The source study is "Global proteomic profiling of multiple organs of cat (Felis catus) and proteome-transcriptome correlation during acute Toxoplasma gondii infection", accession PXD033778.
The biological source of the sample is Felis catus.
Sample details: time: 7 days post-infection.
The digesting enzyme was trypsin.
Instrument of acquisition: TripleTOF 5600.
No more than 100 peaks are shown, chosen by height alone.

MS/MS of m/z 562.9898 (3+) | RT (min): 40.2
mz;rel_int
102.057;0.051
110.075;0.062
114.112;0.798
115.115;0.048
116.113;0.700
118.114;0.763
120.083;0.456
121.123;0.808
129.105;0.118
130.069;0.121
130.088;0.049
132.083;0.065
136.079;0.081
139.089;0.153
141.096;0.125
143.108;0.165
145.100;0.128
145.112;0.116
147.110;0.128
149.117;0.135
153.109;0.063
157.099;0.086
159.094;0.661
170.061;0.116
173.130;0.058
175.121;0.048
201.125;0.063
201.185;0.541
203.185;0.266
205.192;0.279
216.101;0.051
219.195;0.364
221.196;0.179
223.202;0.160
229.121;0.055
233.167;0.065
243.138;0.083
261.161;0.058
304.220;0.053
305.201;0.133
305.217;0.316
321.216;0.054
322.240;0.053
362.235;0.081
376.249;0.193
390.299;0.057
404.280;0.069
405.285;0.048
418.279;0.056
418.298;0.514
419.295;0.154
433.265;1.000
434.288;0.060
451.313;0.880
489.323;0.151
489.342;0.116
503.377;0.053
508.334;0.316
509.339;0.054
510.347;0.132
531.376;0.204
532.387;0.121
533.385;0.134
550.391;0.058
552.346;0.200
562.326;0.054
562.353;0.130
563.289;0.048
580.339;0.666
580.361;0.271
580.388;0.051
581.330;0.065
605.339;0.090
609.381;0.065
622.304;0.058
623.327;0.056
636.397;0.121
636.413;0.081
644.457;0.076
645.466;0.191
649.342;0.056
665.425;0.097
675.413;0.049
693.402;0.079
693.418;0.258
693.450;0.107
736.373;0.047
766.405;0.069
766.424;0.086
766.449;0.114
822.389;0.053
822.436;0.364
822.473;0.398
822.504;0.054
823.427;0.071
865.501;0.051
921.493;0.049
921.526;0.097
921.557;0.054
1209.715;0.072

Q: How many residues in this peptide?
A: Number of residues: 8.

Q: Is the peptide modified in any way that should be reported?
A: Yes (an iTRAQ 8-plex tag on the N-terminus and an iTRAQ 8-plex tag on K8).

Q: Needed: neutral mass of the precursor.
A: From (m/z − 1.00728) × 3 we get 1685.948 Da.

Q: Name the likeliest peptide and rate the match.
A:
1. (+304.21)-QFLEVWEK(+304.21) [high, 99%]

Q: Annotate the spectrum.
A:
reporter ion	114.112
reporter ion	115.115
reporter ion	116.113
reporter ion	118.114
Imm-W	159.094
b1	433.265
y1-17	434.288
y1	451.313
a2	552.346
b2	580.339
y2	580.361
a3	665.425
b3-18	675.413
b3	693.418
y3	766.449
b4	822.473
y4	865.501
b5	921.526